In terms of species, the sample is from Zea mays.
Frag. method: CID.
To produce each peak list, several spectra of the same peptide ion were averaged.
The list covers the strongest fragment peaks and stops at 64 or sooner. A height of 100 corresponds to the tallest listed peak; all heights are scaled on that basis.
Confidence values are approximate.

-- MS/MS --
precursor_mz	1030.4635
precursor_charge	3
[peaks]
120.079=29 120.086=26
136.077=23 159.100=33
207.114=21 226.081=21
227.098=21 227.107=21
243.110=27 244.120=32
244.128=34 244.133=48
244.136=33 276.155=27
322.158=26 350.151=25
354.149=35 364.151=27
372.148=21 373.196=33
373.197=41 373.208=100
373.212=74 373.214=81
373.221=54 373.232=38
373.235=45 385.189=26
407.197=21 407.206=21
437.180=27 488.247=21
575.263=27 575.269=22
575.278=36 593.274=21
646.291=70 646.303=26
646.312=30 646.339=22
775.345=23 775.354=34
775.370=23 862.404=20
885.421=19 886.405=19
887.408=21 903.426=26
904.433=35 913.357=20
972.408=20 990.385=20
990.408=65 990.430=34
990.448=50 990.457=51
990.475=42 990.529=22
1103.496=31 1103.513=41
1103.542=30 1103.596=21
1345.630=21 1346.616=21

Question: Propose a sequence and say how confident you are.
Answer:
1. SGVYWSWNKDSASFENQLSQEASDPEK 99%

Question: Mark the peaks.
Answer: 120.079 Imm-F, 136.077 Imm-Y, 244.128 b3+, 276.155 y2+, 364.151 int SFE, 372.148 int ENQ, 373.208 y3+, 407.197 b4+, 437.180 int YWS, 488.247 y4+, 575.263 b5-H2O+, 575.269 y5+, 593.274 b5+, 646.303 y6+, 775.345 y7+, 903.426 y8+, 972.408 y9-H2O+, 990.430 y9+, 1103.496 y20-H2O++, 1103.513 y10+, 1345.630 y12+, 1346.616 y12+ iso1

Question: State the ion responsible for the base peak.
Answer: Ion: y3+. m/z: 373.208. Corresponds to the last 3 residues (PEK), charge 1+.

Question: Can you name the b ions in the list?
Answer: b3, b4 and b5.